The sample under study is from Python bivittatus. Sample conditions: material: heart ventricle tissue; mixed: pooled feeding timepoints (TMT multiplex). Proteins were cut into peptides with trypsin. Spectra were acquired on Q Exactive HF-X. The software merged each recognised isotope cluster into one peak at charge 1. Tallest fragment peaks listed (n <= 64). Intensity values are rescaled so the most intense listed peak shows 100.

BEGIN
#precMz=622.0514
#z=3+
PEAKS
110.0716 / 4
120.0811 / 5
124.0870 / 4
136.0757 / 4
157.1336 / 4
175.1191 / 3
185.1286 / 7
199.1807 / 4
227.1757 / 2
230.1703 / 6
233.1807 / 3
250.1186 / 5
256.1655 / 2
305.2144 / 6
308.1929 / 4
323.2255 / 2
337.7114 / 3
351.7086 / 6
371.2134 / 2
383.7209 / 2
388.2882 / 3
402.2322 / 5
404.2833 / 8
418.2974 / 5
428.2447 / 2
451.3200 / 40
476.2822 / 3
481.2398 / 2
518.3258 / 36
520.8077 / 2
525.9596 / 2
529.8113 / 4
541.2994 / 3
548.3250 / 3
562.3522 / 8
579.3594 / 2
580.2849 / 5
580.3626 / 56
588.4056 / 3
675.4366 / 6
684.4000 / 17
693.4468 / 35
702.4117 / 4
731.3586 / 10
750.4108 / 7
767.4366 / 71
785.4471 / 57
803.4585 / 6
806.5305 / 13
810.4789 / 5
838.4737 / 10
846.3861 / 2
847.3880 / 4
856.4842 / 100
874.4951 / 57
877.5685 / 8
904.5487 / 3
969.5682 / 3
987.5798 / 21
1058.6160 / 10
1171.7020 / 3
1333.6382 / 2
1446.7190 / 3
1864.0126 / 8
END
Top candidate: [+304.2071]-VNPSTALALLEK[+304.2071]
How sure: 99%
Calculated mass: 1863.1326 Da | Mass error: -0.1 ppm | Explained intensity: 70% | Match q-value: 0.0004 | Measured neutral mass: 1863.132 Da | Order not shown by the fragments: P3-S4
Fragment ions:
| m/z | ion |
|---|---|
| 157.1336 | AL-CO internal |
| 185.1286 | AL internal |
| 199.1807 | LL-CO internal |
| 227.1757 | LL internal |
| 256.1655 | ALA internal |
| 305.2144 | tag ion |
| 404.2833 | b_1 |
| 451.3200 | y_1 |
| 518.3258 | b_2 |
| 541.2994 | PSTALA internal |
| 562.3522 | y_2-H2O |
| 580.3626 | y_2 |
| 675.4366 | y_3-H2O |
| 684.4000 | b_4-H2O |
| 693.4468 | y_3 |
| 702.4117 | b_4 |
| 785.4471 | b_5-H2O |
| 803.4585 | b_5 |
| 806.5305 | y_4 |
| 856.4842 | b_6-H2O |
| 874.4951 | b_6 |
| 877.5685 | y_5 |
| 969.5682 | b_7-H2O |
| 987.5798 | b_7 |
| 1058.6160 | b_8 |
| 1171.7020 | b_9 |